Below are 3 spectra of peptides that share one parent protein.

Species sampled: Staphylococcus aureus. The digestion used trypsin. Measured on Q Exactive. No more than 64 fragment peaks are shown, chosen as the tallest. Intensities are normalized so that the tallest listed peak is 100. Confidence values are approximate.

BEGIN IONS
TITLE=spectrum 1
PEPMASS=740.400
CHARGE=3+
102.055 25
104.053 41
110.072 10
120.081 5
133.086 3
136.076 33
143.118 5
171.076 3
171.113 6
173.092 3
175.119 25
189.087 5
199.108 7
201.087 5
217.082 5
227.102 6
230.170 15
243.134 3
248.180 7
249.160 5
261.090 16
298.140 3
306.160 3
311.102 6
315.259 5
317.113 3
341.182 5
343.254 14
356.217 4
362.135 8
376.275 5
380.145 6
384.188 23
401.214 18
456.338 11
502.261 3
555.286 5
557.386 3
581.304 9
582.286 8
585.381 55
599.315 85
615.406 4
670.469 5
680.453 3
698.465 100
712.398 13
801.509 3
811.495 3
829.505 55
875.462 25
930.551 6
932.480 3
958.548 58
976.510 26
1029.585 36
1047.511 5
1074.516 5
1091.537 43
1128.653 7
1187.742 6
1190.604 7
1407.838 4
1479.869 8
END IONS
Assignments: 175.119 = y1 +R; 401.214 = y3 +PE; 502.261 = y4 +T; 599.315 = y5 +P; 712.398 = y6 +I; 875.462 = y7 +Y; 976.510 = y8 +T; 1091.537 = y9 +D; 1190.604 = y10 +V; 343.254 = b1 +(tmt)-I; 456.338 = b2 +L; 585.381 = b3 +E; 698.465 = b4 +L; 829.505 = b5 +M; 958.548 = b6 +E; 1029.585 = b7 +A; 1128.653 = b8 +V; 384.188 = y3-NH3; 581.304 = y5-H2O; 582.286 = y5-NH3; 1074.516 = y9-NH3; 680.453 = b4-H2O; 811.495 = b5-H2O; 315.259 = a1; 557.386 = a3; 670.469 = a4; 801.509 = a5; 930.551 = a6; 143.118 = int. AV-CO; 171.113 = int. AV; 173.092 = int. EA-CO; 189.087 = int. DT-CO; 199.108 = int. PT; 201.087 = int. EA; 217.082 = int. DT; 227.102 = int. PE; 243.134 = int. LE; 261.090 = int. ME; 356.217 = int. LEL; 362.135 = int. DTY-H2O; 380.145 = int. DTY; 102.055 = imm(E); 104.053 = imm(M); 136.076 = imm(Y); 230.170 = intact tag
Peptide call: (tmt)-ILELMEAVDTYIPTPER (confidence 99%)

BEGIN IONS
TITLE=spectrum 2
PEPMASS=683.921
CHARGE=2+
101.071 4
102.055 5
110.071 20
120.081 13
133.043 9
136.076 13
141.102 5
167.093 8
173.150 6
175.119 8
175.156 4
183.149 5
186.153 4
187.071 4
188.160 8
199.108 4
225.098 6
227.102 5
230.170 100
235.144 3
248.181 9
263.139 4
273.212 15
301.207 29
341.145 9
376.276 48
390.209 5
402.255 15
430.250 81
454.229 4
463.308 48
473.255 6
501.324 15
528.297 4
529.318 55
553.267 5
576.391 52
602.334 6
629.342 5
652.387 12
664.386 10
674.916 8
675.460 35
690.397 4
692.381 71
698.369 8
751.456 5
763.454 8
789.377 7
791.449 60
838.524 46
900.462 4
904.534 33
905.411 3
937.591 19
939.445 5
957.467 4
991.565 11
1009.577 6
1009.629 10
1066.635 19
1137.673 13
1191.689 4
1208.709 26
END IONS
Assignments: 376.276 = y1 +K(tmt); 463.308 = y2 +S; 576.391 = y3 +L; 675.460 = y4 +V; 838.524 = y5 +Y; 937.591 = y6 +V; 1066.635 = y7 +E; 301.207 = b1 +(tmt)-A; 430.250 = b2 +E; 529.318 = b3 +V; 692.381 = b4 +Y; 791.449 = b5 +V; 904.534 = b6 +L; 991.565 = b7 +S; 273.212 = a1; 402.255 = a2; 501.324 = a3; 664.386 = a4; 763.454 = a5; 674.916 = prec-H2O^2; 235.144 = int. VY-CO; 263.139 = int. VY; 102.055 = imm(E); 136.076 = imm(Y); 230.170 = intact tag
Peptide call: (tmt)-AEVYVLSK(tmt) (confidence 99%)

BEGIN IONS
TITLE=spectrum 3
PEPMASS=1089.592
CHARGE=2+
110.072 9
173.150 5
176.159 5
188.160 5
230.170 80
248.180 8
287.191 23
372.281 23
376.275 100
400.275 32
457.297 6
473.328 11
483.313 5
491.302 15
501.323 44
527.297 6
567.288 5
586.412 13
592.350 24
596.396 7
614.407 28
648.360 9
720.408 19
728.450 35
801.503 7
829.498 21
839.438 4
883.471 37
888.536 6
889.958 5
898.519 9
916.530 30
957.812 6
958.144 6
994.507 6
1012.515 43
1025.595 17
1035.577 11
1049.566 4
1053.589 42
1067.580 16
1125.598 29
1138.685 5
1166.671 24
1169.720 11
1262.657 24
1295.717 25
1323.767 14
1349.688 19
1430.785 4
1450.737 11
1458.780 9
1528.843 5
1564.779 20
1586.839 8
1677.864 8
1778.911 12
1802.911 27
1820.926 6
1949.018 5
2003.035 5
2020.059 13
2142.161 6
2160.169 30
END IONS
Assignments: 376.275 = y1 +K(tmt); 491.302 = y2 +D; 592.350 = y3 +T; 720.408 = y4 +Q; 883.471 = y5 +Y; 1012.515 = y6 +E; 1125.598 = y7 +I; 1262.657 = y8 +H; 1349.688 = y9 +S; 1450.737 = y10 +T; 1564.779 = y11 +N; 1677.864 = y12 +I; 839.438 = y12^2; 1778.911 = y13 +T; 889.958 = y13^2; 287.191 = b1 +(tmt)-G; 400.275 = b2 +I; 501.323 = b3 +T; 614.407 = b4 +I; 728.450 = b5 +N; 829.498 = b6 +T; 916.530 = b7 +S; 1053.589 = b8 +H; 527.297 = b8^2; 1166.671 = b9 +I; 1295.717 = b10 +E; 648.360 = b10^2; 1458.780 = b11 +Y; 1586.839 = b12 +Q; 1802.911 = b14 +TD; 994.507 = y6-H2O; 483.313 = b3-H2O; 596.396 = b4-H2O; 898.519 = b7-H2O; 1035.577 = b8-H2O; 372.281 = a2; 473.328 = a3; 586.412 = a4; 801.503 = a6; 888.536 = a7; 1025.595 = a8; 1138.685 = a9; 1430.785 = a11; 110.072 = imm(H); 230.170 = intact tag
Peptide call: (tmt)-GITINTSHIEYQTDK(tmt) (confidence 99%)

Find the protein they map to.
Elongation factor Tu (tuf, P64028).

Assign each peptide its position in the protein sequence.
GITINTSHIEYQTDK (60-74), ILELMEAVDTYIPTPER (189-205), AEVYVLSK (307-314).

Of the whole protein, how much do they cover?
The coverage comes to 40 of 394 residues, or 10%.